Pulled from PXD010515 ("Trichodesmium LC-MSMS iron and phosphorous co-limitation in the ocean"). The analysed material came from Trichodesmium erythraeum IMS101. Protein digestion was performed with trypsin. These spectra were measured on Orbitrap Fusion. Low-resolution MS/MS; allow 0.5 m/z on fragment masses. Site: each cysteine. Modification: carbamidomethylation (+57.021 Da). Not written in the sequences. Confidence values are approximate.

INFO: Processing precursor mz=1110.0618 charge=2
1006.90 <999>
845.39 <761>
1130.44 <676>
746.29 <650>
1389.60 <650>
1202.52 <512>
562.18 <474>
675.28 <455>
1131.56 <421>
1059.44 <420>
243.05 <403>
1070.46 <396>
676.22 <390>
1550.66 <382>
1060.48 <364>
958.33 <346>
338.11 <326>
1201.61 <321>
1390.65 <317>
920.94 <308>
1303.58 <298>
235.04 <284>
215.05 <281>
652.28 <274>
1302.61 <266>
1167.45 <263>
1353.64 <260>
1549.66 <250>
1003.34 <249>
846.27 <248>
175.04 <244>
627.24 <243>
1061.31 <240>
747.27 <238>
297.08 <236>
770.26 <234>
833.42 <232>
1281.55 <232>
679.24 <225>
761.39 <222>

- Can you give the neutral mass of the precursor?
  First m/z − 1.00728, then × 2: 2218.109 Da.

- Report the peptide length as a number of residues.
  A total of 20 residues.

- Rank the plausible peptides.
  EIIENACSTAATIVAIQQMR
P(correct): 0.99
Other contenders: none

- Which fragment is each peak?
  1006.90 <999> ?
845.39 <761> y7
1130.44 <676> y10
746.29 <650> y6
1389.60 <650> y13
1202.52 <512> ?
562.18 <474> y4
675.28 <455> y5
1131.56 <421> y10 13C
1059.44 <420> y9
243.05 <403> b2
1070.46 <396> ?
676.22 <390> ?
1550.66 <382> ?
1060.48 <364> ?
958.33 <346> y8
338.11 <326> b3-H2O
1201.61 <321> y11
1390.65 <317> y13 13C
920.94 <308> ?
1303.58 <298> ?
235.04 <284> ?
215.05 <281> a2
652.28 <274> b6-H2O or y12^2
1302.61 <266> y12
1167.45 <263> ?
1353.64 <260> ?
1549.66 <250> y14
1003.34 <249> ?
846.27 <248> y7 13C
175.04 <244> y1
627.24 <243> ?
1061.31 <240> ?
747.27 <238> y6 13C
297.08 <236> ?
770.26 <234> ?
833.42 <232> ?
1281.55 <232> ?
679.24 <225> ?
761.39 <222> ?

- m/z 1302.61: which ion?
  Assignment for m/z 1302.61: y12, i.e. the last 12 residues (TAATIVAIQQMR), charge 1+.

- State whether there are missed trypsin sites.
  No site was missed.

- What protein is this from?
  Phycobiliprotein ApcE (Tery_2209, Q112Y6), residues 192 to 211.